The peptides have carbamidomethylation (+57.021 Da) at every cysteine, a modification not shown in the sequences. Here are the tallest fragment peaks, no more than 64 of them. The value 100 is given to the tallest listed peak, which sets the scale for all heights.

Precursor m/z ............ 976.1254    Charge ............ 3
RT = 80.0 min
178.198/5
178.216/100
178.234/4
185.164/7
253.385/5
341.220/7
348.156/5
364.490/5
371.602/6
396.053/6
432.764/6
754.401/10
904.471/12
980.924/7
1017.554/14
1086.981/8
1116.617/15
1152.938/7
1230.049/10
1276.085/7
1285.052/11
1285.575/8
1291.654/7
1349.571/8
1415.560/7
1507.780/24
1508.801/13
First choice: VLQQGDISECCEPYMVLK(+114.04)EVDTAK
Certainty: good
Molecular formula: C123H200N32O44S3
Backbone bonds with an ion: 6 of 23
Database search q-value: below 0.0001
Species: Homo sapiens
Ion assignments:
| m/z | ion |
|---|---|
| 1507.780 | y12 |
| 1116.617 | y9 |
| 1017.554 | y8 |
| 904.471 | y7 |
| 1285.052 | y21-NH3^2 |
| 754.401 | b7 |
| 1086.981 | y17^2 |
| 185.164 | a2 |
| 341.220 | b3 |

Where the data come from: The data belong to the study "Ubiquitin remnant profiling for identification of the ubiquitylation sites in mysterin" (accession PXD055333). Species of origin: Homo sapiens. Sample conditions: strain: HEK293T; material: cells; genotype: mysterin RING finger mutant (H4014N) overexpression; extract: K-ε-GG ubiquitin remnant peptide enrichment. The sample was digested using trypsin. These are HCD spectra acquired on Orbitrap Fusion Lumos.